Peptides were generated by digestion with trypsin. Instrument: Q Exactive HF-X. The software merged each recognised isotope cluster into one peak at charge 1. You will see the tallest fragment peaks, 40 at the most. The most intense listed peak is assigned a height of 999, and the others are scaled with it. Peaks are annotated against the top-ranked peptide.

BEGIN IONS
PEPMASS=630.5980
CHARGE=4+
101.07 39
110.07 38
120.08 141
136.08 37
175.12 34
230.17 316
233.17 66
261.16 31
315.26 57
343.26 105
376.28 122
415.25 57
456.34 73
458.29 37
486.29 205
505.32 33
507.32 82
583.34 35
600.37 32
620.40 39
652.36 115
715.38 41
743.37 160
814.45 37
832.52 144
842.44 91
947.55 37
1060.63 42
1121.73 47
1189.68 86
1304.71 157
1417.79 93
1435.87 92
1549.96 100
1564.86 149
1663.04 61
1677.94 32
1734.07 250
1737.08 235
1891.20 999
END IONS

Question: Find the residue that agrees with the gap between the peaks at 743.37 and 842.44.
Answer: The step is 99.07; valine (V) has residue mass 99.07 and matches it.

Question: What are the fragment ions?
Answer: 175.12 (y1), 832.52 (y6), 947.55 (y7), 1060.63 (y8), 1189.68 (y9), 1304.71 (y10), 1417.79 (y11), 1564.86 (y12), 1677.94 (y13), 415.25 (b2), 486.29 (b3), 583.34 (b4), 743.37 (b5), 842.44 (b6), 458.29 (a3), 715.38 (a5), 814.45 (a6), 120.08 (immonium F), 230.17 (tag ion)

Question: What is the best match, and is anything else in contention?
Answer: [TMT6plex]-ANAPC[Carbamidomethyl]VIFIDELDSVGGK[TMT6plex]R
Probability correct: 0.99
Also possible: -

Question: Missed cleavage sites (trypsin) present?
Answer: The peptide has 1, after K18.

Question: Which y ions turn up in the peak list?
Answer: y1, y6, y7, y8, y9, y10, y11, y12 and y13.